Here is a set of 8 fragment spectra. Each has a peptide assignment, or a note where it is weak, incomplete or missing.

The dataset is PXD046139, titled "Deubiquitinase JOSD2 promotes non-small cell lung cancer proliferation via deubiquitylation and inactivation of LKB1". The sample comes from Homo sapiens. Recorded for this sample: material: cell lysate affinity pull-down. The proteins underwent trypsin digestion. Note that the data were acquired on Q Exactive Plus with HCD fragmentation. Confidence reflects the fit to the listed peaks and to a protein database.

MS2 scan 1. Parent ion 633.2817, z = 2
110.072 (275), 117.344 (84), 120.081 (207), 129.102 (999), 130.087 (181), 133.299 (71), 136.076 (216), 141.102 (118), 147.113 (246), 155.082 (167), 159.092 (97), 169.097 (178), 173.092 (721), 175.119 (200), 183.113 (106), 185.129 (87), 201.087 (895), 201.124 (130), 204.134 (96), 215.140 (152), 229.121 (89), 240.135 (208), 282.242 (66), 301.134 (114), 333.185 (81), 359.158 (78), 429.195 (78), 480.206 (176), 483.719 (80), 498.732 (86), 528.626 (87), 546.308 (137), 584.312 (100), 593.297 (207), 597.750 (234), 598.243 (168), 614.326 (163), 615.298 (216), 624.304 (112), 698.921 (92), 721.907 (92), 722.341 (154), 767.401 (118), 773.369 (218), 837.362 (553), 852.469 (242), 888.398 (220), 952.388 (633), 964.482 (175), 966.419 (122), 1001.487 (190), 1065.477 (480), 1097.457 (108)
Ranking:
1. AELDN[Deamidated]ELM[Oxidation]EGK, almost certain
PTMs: deamidation on N5 and oxidation on M8
Elemental formula: C51H84N12O23S
Taxon: Homo sapiens
Explained peaks:
| m/z | ion |
|---|---|
| 147.113 | y1 |
| 204.134 | y2 |
| 480.206 | y4 |
| 593.297 | y5 |
| 722.341 | y6 |
| 837.362 | y7 |
| 952.388 | y8 |
| 1065.477 | y9 |
| 201.087 | b2 |
| 429.195 | b4 |
| 129.102 | y1-18 |
| 130.087 | y1-17 |
| 773.369 | y7-64 |
| 888.398 | y8-64 |
| 173.092 | a2 |

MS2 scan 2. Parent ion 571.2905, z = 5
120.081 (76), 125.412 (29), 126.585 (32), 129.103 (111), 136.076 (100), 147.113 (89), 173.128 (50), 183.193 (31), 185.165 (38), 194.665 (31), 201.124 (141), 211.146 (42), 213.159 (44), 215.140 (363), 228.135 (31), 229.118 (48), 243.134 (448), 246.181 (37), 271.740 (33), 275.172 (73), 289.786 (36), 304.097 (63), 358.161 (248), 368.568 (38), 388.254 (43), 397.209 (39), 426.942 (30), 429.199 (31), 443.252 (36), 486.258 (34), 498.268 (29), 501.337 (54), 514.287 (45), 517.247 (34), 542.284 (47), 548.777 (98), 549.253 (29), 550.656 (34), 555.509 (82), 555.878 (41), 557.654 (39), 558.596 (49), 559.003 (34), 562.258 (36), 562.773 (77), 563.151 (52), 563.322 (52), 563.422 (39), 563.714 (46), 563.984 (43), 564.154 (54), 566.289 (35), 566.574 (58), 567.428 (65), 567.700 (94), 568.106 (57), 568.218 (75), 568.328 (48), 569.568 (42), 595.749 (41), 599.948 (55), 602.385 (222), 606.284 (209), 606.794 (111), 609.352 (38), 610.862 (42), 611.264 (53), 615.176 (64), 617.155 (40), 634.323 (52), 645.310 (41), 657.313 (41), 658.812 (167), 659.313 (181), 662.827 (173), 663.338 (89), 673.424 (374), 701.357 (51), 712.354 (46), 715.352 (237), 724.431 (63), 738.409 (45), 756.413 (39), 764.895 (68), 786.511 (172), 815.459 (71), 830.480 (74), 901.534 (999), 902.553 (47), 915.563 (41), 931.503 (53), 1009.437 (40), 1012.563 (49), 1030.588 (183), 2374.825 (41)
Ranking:
1. MHEQQFAHPPLLVLN[Deamidated]SFGPHGMHVK, more likely than not
Explained peaks:
| m/z | ion |
|---|---|
| 147.113 | y1 |
| 246.181 | y2 |
| 514.287 | y4 |
| 548.777 | y10^2 |
| 606.284 | y11^2 |
| 662.827 | y12^2 |
| 712.354 | y13^2 |
| 1009.437 | b8 |
| 658.812 | b11^2 |
| 715.352 | b12^2 |
| 764.895 | b13^2 |
| 129.103 | y1-18 |
| 120.081 | immonium F |
| 659.313 | b11^2 isotope |

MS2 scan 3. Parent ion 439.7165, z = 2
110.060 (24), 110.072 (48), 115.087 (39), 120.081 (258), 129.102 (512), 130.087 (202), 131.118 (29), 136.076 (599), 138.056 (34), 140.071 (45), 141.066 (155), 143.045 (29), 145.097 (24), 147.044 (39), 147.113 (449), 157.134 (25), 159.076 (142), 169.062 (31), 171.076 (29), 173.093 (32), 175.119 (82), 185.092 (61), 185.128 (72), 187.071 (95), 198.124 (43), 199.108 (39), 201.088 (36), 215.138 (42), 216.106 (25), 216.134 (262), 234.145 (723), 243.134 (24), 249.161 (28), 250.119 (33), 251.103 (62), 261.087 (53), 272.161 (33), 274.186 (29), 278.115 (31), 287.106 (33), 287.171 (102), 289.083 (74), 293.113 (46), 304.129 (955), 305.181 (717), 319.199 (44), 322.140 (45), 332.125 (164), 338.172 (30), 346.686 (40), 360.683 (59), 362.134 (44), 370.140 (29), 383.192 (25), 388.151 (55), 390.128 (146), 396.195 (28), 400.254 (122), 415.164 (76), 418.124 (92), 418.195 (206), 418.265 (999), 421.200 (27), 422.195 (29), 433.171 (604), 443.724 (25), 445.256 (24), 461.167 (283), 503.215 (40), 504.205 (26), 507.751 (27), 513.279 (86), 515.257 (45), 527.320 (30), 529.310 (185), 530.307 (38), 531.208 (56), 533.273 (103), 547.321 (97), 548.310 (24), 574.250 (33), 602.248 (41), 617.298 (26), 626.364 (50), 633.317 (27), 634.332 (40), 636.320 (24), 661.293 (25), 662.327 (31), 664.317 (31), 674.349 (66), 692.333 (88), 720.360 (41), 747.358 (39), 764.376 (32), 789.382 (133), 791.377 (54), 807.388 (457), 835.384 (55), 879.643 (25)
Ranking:
1. ADYE[Dehydrated]IASK, more likely than not
2. AD[Dehydrated]YEIASK, less likely
Explained peaks, assuming the first:
| m/z | ion |
|---|---|
| 147.113 | y1 |
| 234.145 | y2 |
| 305.181 | y3 |
| 418.265 | y4 |
| 346.686 | y6^2 |
| 807.388 | y7 |
| 187.071 | b2 |
| 461.167 | b4 |
| 574.250 | b5 |
| 129.102 | y1-18 |
| 130.087 | y1-17 |
| 216.134 | y2-18 |
| 287.171 | y3-18 |
| 400.254 | y4-18 |
| 674.349 | y6-18 |
| 338.172 | y6-17^2 |
| 789.382 | y7-18 |
| 169.062 | b2-18 |
| 332.125 | b3-18 |
| 159.076 | a2 |
| 322.140 | a3 |
| 433.171 | a4 |
| 157.134 | int IA-28 |
| 185.128 | int IA |
| 272.161 | int IAS |
| 383.192 | int E[Dehydrated]IAS |
| 390.128 | int DYE[Dehydrated] |
| 503.215 | int DYE[Dehydrated]I |
| 136.076 | immonium Y |

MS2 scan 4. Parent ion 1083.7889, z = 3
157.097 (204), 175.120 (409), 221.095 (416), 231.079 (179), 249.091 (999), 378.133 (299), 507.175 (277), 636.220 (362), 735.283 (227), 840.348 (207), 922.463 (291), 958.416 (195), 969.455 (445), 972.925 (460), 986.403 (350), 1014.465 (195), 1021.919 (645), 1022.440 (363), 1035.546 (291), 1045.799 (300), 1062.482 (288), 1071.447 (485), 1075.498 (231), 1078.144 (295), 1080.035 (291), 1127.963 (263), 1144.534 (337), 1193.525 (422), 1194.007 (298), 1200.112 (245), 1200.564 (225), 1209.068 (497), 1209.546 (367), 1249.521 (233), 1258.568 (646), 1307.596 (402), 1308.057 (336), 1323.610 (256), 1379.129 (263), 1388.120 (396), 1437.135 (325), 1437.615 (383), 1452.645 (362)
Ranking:
1. M[Oxidation]TEEEVEMLVAGHEDS[Phospho]NGC[Carbamidomethyl]INYEELVR, highly likely
PTMs: oxidation on M1, phosphorylation on S16 and carbamidomethylation on C19
Elemental formula: C130H206N35O54PS3
Taxon: Homo sapiens
Explained peaks:
| m/z | ion |
|---|---|
| 175.120 | y1 |
| 922.463 | y7 |
| 1035.546 | y8 |
| 986.403 | y16^2 |
| 1021.919 | y17^2 |
| 1071.447 | y18^2 |
| 1193.525 | y20^2 |
| 249.091 | b2 |
| 378.133 | b3 |
| 507.175 | b4 |
| 636.220 | b5 |
| 735.283 | b6 |
| 972.925 | y17-98^2 |
| 1144.534 | y20-98^2 |
| 1249.521 | y21-17^2 |
| 1258.568 | y22-98^2 |
| 231.079 | b2-18 |
| 221.095 | a2 |

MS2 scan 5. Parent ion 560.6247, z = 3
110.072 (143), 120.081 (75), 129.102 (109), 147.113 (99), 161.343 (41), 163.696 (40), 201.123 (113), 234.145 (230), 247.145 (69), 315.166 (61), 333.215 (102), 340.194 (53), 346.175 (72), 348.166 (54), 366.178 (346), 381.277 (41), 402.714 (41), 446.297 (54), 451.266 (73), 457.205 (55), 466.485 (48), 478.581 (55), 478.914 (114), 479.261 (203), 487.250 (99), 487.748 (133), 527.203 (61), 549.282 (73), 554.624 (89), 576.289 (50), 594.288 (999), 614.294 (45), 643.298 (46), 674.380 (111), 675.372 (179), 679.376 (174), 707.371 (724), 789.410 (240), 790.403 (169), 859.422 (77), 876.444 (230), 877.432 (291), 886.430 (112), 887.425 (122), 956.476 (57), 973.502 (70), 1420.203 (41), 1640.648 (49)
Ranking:
1. DIHLDLPSNNN[Deamidated]LVSK, about even
2. DIHLDLPSNN[Deamidated]NLVSK, less likely
3. DIHLDLPSN[Deamidated]NNLVSK, less likely
Taxon: Homo sapiens
Explained peaks, assuming the first:
| m/z | ion |
|---|---|
| 147.113 | y1 |
| 234.145 | y2 |
| 333.215 | y3 |
| 446.297 | y4 |
| 675.372 | y6 |
| 789.410 | y7 |
| 876.444 | y8 |
| 973.502 | y9 |
| 487.250 | y9^2 |
| 366.178 | b3 |
| 479.261 | b4 |
| 594.288 | b5 |
| 707.371 | b6 |
| 402.714 | b7^2 |
| 129.102 | y1-18 |
| 859.422 | y8-17 |
| 956.476 | y9-17 |
| 348.166 | b3-18 |
| 201.123 | a2 |
| 451.266 | a4 |
| 679.376 | a6 |
| 554.624 | precursor-18^3 |
| 457.205 | int NNN[Deamidated]L |
| 110.072 | immonium H |

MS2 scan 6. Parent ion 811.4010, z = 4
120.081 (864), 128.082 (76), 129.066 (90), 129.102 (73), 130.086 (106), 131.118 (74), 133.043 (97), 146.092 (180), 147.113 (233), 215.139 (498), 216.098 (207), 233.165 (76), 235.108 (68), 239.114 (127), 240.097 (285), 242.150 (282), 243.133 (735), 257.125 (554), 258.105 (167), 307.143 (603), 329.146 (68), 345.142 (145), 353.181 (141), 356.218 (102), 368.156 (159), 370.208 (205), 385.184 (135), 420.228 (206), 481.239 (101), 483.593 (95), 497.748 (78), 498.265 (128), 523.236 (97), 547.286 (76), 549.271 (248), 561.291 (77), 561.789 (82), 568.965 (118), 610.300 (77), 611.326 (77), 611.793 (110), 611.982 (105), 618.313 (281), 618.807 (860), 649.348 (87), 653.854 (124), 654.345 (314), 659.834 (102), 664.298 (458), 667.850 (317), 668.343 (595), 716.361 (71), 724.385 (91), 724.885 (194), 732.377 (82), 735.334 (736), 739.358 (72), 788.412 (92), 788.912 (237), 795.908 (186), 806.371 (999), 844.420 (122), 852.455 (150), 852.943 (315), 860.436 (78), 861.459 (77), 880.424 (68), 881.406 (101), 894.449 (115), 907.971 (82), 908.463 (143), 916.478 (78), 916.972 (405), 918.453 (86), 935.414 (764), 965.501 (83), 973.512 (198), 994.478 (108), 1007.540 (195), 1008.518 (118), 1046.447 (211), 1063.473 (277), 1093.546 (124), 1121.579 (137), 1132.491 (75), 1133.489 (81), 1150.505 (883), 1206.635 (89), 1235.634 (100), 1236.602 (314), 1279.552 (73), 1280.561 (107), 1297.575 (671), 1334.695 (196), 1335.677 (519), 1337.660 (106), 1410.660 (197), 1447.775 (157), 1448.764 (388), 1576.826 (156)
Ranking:
1. LELC[Carbamidomethyl]AVHALNN[Deamidated]VLQQQLFSQEAADEIC[Carbamidomethyl]K, highly likely
2. LELC[Carbamidomethyl]AVHALN[Deamidated]NVLQQQLFSQEAADEIC[Carbamidomethyl]K, less likely
PTMs: carbamidomethylation on C4, deamidation on N11 and carbamidomethylation on C27
Elemental formula: C139H224N38O47S2
Taxon: Homo sapiens
Explained peaks, assuming the first:
| m/z | ion |
|---|---|
| 147.113 | y1 |
| 307.143 | y2 |
| 420.228 | y3 |
| 549.271 | y4 |
| 664.298 | y5 |
| 735.334 | y6 |
| 806.371 | y7 |
| 935.414 | y8 |
| 1063.473 | y9 |
| 1150.505 | y10 |
| 1297.575 | y11 |
| 1410.660 | y12 |
| 243.133 | b2 |
| 356.218 | b3 |
| 894.449 | b8 |
| 1007.540 | b9 |
| 1121.579 | b10 |
| 561.291 | b10^2 |
| 1236.602 | b11 |
| 618.807 | b11^2 |
| 1335.677 | b12 |
| 668.343 | b12^2 |
| 1448.764 | b13 |
| 724.885 | b13^2 |
| 1576.826 | b14 |
| 788.912 | b14^2 |
| 852.943 | b15^2 |
| 916.972 | b16^2 |
| 973.512 | b17^2 |
| 129.102 | y1-18 |
| 130.086 | y1-17 |
| 1046.447 | y9-17 |
| 523.236 | y9-18^2 |
| 1132.491 | y10-18 |
| 1133.489 | y10-17 |
| 659.834 | b12-17^2 |
| 844.420 | b15-17^2 |
| 907.971 | b16-18^2 |
| 908.463 | b16-17^2 |
| 215.139 | a2 |
| 216.098 | int SQ |
| 235.108 | int FS |
| 242.150 | int LQ |
| 257.125 | int QQ |
| 329.146 | int NN[Deamidated]V |
| 345.142 | int SQE |
| 370.208 | int LQQ |
| 385.184 | int QQQ |
| 498.265 | int LQQQ |
| 120.081 | immonium F |
| 133.043 | immonium C(cam) |
| 561.789 | b10^2 isotope |

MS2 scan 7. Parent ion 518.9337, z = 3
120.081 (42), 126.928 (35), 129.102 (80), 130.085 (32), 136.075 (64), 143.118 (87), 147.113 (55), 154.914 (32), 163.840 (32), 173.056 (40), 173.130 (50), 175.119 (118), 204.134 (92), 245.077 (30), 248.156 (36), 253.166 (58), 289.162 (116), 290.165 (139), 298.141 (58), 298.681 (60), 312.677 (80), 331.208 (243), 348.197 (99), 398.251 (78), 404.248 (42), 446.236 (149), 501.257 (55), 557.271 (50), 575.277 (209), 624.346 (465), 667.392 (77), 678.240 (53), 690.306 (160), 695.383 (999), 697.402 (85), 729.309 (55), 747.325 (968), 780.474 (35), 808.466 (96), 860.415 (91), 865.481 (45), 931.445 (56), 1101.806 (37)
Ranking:
1. [Carbamidomethyl]-LRAPEALGDEDGVR, more likely than not
Explained peaks:
| m/z | ion |
|---|---|
| 175.119 | y1 |
| 331.208 | y3 |
| 446.236 | y4 |
| 575.277 | y5 |
| 690.306 | y6 |
| 747.325 | y7 |
| 860.415 | y8 |
| 931.445 | y9 |
| 398.251 | b3 |
| 248.156 | b4^2 |
| 624.346 | b5 |
| 312.677 | b5^2 |
| 695.383 | b6 |
| 348.197 | b6^2 |
| 808.466 | b7 |
| 865.481 | b8 |
| 557.271 | y5-18 |
| 729.309 | y7-18 |
| 143.118 | a1 |
| 667.392 | a6 |
| 780.474 | a7 |
| 173.056 | int GD |
| 245.077 | int DE |
| 298.141 | int APE |

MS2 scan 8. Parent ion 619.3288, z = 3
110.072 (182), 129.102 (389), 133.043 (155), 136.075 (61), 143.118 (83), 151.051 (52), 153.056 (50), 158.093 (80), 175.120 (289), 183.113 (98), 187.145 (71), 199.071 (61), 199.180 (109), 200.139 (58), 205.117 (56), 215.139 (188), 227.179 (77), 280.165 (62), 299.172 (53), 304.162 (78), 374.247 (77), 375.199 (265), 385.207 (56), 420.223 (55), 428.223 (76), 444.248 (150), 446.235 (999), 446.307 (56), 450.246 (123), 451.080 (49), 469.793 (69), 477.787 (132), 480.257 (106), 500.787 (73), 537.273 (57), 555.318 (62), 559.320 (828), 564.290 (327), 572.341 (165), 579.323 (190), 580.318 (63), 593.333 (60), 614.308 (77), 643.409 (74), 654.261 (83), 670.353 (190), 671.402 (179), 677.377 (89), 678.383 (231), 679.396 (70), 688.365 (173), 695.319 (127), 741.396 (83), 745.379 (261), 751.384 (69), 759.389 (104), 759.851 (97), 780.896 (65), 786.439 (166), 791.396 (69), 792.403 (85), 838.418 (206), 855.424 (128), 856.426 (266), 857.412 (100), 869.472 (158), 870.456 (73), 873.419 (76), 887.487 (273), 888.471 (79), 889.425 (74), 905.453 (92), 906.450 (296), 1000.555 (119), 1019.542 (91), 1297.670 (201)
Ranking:
1. KTTLQVDTLN[Ammonia-loss]AELAAER, highly likely
PTMs: ammonia loss on N10
Elemental formula: C79H134N22O29
Taxon: Homo sapiens
Explained peaks:
| m/z | ion |
|---|---|
| 175.120 | y1 |
| 304.162 | y2 |
| 375.199 | y3 |
| 446.235 | y4 |
| 559.320 | y5 |
| 280.165 | y5^2 |
| 688.365 | y6 |
| 759.389 | y7 |
| 856.426 | y8 |
| 572.341 | b5 |
| 671.402 | b6 |
| 786.439 | b7 |
| 887.487 | b8 |
| 444.248 | b8^2 |
| 1000.555 | b9 |
| 500.787 | b9^2 |
| 1297.670 | b12 |
| 741.396 | b14^2 |
| 158.093 | y1-17 |
| 428.223 | y4-18 |
| 670.353 | y6-18 |
| 838.418 | y8-18 |
| 555.318 | b5-17 |
| 385.207 | b7-17^2 |
| 869.472 | b8-18 |
| 870.456 | b8-17 |
| 187.145 | int TL-28 |
| 215.139 | int TL |